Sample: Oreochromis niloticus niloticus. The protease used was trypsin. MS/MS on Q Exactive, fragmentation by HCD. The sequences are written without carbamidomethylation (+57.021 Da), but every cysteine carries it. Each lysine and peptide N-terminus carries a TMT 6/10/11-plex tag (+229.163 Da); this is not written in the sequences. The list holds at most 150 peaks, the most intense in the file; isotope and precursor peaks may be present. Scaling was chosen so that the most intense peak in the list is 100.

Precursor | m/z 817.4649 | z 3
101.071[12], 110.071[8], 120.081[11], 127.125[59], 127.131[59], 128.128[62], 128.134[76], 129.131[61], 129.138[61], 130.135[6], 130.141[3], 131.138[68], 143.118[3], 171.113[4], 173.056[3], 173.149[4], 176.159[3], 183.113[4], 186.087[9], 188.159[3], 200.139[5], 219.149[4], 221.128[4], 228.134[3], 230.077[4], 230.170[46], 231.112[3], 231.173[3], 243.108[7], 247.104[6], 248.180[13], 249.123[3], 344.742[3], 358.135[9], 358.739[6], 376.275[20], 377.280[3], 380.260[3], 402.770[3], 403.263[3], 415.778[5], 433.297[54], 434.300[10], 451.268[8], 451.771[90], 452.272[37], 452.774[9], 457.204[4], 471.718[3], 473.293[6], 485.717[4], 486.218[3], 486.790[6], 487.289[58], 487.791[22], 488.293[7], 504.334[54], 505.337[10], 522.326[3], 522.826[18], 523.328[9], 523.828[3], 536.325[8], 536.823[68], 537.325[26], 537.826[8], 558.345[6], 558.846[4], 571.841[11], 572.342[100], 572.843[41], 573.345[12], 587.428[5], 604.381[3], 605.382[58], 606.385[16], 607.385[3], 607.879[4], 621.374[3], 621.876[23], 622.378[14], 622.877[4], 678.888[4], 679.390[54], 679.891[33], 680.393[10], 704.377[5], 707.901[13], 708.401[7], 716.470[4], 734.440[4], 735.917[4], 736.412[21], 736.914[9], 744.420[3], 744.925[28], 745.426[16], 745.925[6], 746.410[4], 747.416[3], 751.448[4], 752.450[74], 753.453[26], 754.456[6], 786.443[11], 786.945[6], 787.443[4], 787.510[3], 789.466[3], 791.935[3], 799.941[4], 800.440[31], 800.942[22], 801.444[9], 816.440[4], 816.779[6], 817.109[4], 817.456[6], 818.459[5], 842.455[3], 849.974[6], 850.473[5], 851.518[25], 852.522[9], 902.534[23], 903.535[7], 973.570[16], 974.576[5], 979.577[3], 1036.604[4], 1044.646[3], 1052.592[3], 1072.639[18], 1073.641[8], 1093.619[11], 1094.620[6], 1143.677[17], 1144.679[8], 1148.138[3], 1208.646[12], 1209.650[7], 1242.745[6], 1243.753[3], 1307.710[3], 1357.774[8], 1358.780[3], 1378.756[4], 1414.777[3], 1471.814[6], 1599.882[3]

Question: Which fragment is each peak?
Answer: 101.071 (imm(Q)), 120.081 (imm(F)), 127.125 (reporter ion), 127.131 (reporter ion), 128.128 (reporter ion), 128.134 (reporter ion), 129.131 (reporter ion), 129.138 (reporter ion), 130.135 (reporter ion), 130.141 (reporter ion), 131.138 (reporter ion), 143.118 (internal AV-CO), 171.113 (internal AV), 173.056 (internal DG), 186.087 (internal GQ), 200.139 (internal QV-CO), 221.128 (internal FT-CO), 228.134 (internal QV), 230.077 (internal DGG), 230.170 (cleaved tag), 231.112 (internal FT-H2O), 231.173 (cleaved tag M+1), 243.108 (internal GGQ), 249.123 (internal FT), 358.135 (internal DGGQ), 358.739 (b2^2+), 376.275 (y1), 377.280 (y1 M+1), 433.297 (y2), 434.300 (y2 M+1), 451.771 (b4^2+), 452.272 (b4^2+ M+1), 452.774 (b4^2+ M+2), 487.289 (b5^2+), 487.791 (b5^2+ M+1), 488.293 (b5^2+ M+2), 504.334 (y3), 505.337 (y3 M+1), 536.823 (b6^2+), 537.325 (b6^2+ M+1), 537.826 (b6^2+ M+2), 572.342 (b7^2+), 572.843 (b7^2+ M+1), 573.345 (b7^2+ M+2), 587.428 (b1), 605.382 (y4), 606.385 (y4 M+1), 607.385 (y4 M+2), 621.876 (b8^2+), 622.378 (b8^2+ M+1), 622.877 (b8^2+ M+2), 679.390 (b9^2+), 679.891 (b9^2+ M+1), 680.393 (b9^2+ M+2), 707.901 (b10^2+), 708.401 (b10^2+ M+1), 716.470 (b2), 734.440 (y5-H2O), 736.412 (b11^2+), 736.914 (b11^2+ M+1), 752.450 (y5), 753.453 (y5 M+1), 754.456 (y5 M+2), 787.510 (b3), 800.440 (b12^2+), 800.942 (b12^2+ M+1), 801.444 (b12^2+ M+2), 849.974 (b13^2+), 850.473 (b13^2+ M+1), 851.518 (y6), 852.522 (y6 M+1), 902.534 (b4), 903.535 (b4 M+1), 973.570 (b5), 974.576 (b5 M+1), 979.577 (y7), 1036.604 (y8), 1044.646 (a6), 1072.639 (b6), 1073.641 (b6 M+1), 1093.619 (y9), 1094.620 (y9 M+1), 1143.677 (b7), 1144.679 (b7 M+1), 1208.646 (y10), 1209.650 (y10 M+1), 1242.745 (b8), 1243.753 (b8 M+1), 1307.710 (y11), 1357.774 (b9), 1358.780 (b9 M+1), 1378.756 (y12), 1471.814 (b11), 1599.882 (b12)

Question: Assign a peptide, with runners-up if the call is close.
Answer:
1. KEADAVAVDGGQVFTAGK | 0.99

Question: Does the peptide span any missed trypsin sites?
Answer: Count: 1. Location: after K1.